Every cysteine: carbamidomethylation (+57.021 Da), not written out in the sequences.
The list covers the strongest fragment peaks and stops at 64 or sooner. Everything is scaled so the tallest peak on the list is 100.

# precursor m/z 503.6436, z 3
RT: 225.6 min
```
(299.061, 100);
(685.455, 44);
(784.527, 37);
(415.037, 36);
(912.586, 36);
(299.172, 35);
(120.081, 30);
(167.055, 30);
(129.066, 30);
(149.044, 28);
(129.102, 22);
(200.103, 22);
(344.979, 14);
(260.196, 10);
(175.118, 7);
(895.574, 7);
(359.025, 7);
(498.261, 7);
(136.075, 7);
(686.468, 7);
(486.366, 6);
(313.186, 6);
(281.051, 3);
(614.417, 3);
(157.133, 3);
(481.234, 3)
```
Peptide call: GAALNAVQVAQLLIK 0.99
Calculated mass: 1507.9086 Da | Share of listed intensity explained: 48% | Backbone bonds with an ion: 10 of 14 | Order taken from the database: G1-A2, N5-A6, I14-K15
Matched peaks: 129.07 is b2, 129.10 is y1-H2O, 200.10 is b3, 260.20 is y2, 299.17 is int ALN, 313.19 is b4, 481.23 is b6-NH3, 486.37 is y4, 498.26 is b6, 614.42 is y5, 685.46 is y6, 784.53 is y7, 912.59 is y8

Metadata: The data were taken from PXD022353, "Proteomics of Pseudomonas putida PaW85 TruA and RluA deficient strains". The analysed material came from Pseudomonas putida KT2440. The sample: strain: PaW85 (KT2440 isogenic); material: whole cells; genotype: wild type; medium: M9 glucose + casamino acids; time: mid-log phase. The proteins underwent trypsin digestion. Recorded on LTQ Orbitrap XL.